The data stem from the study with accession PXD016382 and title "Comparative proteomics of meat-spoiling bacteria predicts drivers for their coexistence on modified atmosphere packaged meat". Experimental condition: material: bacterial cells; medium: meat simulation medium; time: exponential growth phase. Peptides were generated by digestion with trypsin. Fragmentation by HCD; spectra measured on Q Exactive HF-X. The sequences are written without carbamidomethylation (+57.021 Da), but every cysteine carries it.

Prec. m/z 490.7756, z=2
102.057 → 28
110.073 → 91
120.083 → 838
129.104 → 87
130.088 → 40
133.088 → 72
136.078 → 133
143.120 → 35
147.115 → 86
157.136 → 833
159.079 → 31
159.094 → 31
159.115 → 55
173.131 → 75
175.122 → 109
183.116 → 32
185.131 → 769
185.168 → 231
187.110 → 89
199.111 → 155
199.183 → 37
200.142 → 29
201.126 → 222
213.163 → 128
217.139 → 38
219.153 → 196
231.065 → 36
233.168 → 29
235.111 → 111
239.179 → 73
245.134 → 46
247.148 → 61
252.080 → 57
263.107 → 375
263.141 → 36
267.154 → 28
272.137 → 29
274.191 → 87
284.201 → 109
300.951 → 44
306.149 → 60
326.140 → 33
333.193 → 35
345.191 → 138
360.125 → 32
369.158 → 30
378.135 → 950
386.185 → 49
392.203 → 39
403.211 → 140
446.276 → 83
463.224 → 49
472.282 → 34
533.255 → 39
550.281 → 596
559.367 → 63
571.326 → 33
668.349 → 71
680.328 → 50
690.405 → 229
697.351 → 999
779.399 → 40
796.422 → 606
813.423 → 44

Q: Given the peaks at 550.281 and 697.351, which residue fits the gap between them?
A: Taking the difference yields 147.070, in agreement with phenylalanine (F), residue mass 147.068.

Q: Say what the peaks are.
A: imm F (120.083), a2 (157.136), y1 (175.122), b2 (185.131), LV-CO internal (185.168), LV internal (213.163), VF-CO internal (219.153), VF internal (247.148), y2-NH3 (272.137), b3 (284.201), y3-NH3 (386.185), y3 (403.211), y4-NH3 (533.255), y4 (550.281), y5-NH3 (680.328), y5 (697.351), y6-NH3 (779.399), y6 (796.422)

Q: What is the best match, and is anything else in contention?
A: ALVFFNNR
Certainty: confident, 99%
Lower-ranked matches: -

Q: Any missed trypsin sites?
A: Missed sites: 0.

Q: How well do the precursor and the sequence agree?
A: Error +12.9 ppm vs. calculated m/z 490.7693.

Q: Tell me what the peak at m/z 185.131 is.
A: The m/z 185.131 peak is b2, meaning the first 2 residues (AL), charge 1+.